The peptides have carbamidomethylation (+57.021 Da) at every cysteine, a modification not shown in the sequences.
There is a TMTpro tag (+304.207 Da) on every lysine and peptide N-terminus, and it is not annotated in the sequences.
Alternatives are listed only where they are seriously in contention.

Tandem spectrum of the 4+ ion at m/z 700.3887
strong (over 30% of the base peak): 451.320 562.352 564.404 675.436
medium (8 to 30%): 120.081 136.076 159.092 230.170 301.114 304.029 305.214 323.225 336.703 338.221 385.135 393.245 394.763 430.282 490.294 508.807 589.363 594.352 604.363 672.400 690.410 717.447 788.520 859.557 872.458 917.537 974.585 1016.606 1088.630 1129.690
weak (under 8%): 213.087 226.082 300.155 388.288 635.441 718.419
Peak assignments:
y1	451.320
y2	564.404
b4	589.363
b5	690.410
b7	917.537
cleaved tag	305.214
b5-H2O	672.400
y6-NH3	974.585
b8	1016.606
b3	490.294
b9	1129.690
y7-H2O	1088.630
y3	635.441
Candidate sequences:
1. GAGVTLNVLEM[+15.9949]TADDLENALK (90%)
Chemical formula: C108[13C]14H206N26[15N]4O41S
Theoretical neutral mass: 2797.5029 Da
Mass error: +8.2 ppm
Bonds covered: 9 of 20
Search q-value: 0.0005
Precursor neutral mass: 2797.526 Da
Residues whose order the peaks leave open: G1-G3, L6-N7, E10-N18

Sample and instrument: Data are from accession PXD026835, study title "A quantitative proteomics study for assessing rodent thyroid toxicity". In terms of species, the sample is from Rattus norvegicus. The sample: strain: Wistar (RjHan:WI), male; material: liver; fraction: 2. Protease for the digest: trypsin. Spectra were acquired by HCD fragmentation; the instrument was Q Exactive HF.